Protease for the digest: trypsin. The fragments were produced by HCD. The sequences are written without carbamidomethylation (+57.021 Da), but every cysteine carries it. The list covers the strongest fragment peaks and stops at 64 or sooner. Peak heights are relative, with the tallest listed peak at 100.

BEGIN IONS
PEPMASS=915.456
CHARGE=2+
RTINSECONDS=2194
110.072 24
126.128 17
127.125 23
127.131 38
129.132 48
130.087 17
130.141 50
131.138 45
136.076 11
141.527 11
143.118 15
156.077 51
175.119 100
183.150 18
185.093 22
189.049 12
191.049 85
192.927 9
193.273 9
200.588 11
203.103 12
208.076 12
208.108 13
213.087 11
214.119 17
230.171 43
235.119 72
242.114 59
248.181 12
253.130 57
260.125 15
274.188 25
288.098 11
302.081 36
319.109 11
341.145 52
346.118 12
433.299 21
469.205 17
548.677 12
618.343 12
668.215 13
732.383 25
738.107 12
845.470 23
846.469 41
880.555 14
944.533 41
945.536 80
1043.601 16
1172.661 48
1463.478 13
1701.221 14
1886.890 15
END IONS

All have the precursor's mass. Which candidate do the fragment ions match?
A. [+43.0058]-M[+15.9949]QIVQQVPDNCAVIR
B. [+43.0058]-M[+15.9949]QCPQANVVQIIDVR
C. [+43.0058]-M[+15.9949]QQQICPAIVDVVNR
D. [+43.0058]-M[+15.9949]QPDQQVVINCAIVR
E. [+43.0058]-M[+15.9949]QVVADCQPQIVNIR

Choice D ([+43.0058]-M[+15.9949]QPDQQVVINCAIVR). Count of matched b and y ions: 5 for A, 4 for B, 3 for C, 9 for D and 3 for E.

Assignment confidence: 99%
Peak identities: 175.119 = y1, 274.188 = y2, 618.343 = y5, 732.383 = y6, 845.470 = y7, 944.533 = y8, 1043.601 = y9, 191.049 = b1, 319.109 = b2, 302.081 = b2-NH3, 341.145 = QPD internal, 346.118 = NCA internal, 469.205 = QPDQ internal